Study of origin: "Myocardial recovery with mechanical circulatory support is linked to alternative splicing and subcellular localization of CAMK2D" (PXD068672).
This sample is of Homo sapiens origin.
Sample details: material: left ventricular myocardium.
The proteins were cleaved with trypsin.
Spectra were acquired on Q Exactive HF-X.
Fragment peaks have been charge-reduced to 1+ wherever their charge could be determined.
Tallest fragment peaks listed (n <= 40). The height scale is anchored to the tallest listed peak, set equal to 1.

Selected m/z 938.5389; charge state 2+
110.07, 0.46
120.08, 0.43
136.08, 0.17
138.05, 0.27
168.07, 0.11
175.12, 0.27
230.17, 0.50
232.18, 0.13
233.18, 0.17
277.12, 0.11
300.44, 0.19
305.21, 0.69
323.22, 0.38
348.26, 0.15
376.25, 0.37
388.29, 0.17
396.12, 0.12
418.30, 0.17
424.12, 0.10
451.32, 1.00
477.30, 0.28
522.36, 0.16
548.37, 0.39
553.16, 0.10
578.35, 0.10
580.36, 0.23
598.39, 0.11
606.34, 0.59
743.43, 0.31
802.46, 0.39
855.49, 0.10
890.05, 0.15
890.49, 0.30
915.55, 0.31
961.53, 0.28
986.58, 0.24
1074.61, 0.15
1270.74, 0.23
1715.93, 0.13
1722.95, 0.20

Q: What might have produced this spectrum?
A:
- (tmtpro)-ATEPVIAFYEK(tmtpro) - confident, 99%

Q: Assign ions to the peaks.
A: 451.32: y1; 580.36: y2; 743.43: y3; 890.49: y4; 961.53: y5; 1074.61: y6; 1270.74: y8; 376.25: b1; 477.30: b2; 606.34: b3; 802.46: b5; 915.55: b6; 986.58: b7; 348.26: a1; 578.35: a3; 120.08: immonium F; 136.08: immonium Y; 305.21: cleaved tag

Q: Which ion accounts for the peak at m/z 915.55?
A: m/z 915.55 represents b6, namely the first 6 residues (ATEPVI), charge 1+.

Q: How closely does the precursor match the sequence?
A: Theoretical m/z 938.5392; mass error -0.3 ppm.

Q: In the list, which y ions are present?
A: y1, y2, y3, y4, y5, y6 and y8.